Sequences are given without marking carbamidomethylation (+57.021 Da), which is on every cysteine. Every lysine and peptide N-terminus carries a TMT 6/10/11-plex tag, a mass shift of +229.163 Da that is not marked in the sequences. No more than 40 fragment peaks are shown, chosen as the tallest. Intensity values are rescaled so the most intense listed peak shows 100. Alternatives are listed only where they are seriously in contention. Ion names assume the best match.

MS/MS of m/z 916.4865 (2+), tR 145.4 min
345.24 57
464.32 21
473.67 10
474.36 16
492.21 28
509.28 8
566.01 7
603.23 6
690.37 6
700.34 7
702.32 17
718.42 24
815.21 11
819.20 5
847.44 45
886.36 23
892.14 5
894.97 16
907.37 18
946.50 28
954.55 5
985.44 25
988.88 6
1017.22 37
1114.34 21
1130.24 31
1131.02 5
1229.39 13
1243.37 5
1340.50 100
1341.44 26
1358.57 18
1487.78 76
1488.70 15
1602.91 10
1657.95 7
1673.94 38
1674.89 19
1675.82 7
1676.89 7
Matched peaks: [(474.36, "y4"), (603.23, "y5 +E"), (702.32, "y6 +V"), (815.21, "y7 +I"), (886.36, "y8 +A"), (985.44, "y9 +V"), (1114.34, "y10 +E"), (1243.37, "y11 +E"), (1340.50, "y12 +P"), (1487.78, "y13 +F"), (492.21, "b2 +DF"), (718.42, "b4 +PE"), (847.44, "b5 +E"), (946.50, "b6 +V"), (1017.22, "b7 +A"), (1229.39, "b9 +IV"), (1358.57, "b10 +E"), (1657.95, "b13 +ELG"), (700.34, "b4-H2O"), (464.32, "a2"), (690.37, "a4"), (819.20, "a5"), (345.24, "y3 or b1"), (907.37, "prec-H2O++"), (1341.44, "y12 isotope"), (1488.70, "y13 isotope")]
Best hit: DFPEEVAIVEELGR, probability 99%
Mods: only the fixed ones
Molecular formula: C79[13C]4H131N18[15N]O27
Explained intensity: 79%
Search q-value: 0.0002
From protein: Pro-glucagon (GCG, P01275)
Species: Homo sapiens

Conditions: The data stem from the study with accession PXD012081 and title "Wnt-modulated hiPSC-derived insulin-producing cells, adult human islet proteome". The origin of the sample is Homo sapiens. Sample conditions: run type: fraction series; material: hiPSC-derived pancreatic endocrine cells and adult pancreatic islets (mixed in TMT pool); extract: basic pH reversed-phase peptide fraction. enzyme=trypsin. The fragmentation method was CID, and the measurements were made on Orbitrap Fusion. MS2 resolution: low (0.5 m/z tolerance).